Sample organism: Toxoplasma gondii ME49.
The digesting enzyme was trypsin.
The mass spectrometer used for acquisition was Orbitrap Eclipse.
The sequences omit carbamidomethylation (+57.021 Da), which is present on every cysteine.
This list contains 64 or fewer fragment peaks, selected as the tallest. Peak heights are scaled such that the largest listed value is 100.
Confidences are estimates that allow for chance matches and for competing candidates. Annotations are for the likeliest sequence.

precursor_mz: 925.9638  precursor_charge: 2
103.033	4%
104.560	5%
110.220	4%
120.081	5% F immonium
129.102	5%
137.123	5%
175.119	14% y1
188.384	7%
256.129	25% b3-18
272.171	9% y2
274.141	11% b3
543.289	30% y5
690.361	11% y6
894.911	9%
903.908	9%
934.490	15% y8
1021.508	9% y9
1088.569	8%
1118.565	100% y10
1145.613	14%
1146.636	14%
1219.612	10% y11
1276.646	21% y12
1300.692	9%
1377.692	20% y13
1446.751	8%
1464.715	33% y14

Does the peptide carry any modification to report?
The answer is no.

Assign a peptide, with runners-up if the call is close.
SSVLSTGTPSPFFPSSPR (confidence 0.90)

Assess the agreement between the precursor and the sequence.
We calculate m/z 925.9678, so the error is -4.3 ppm.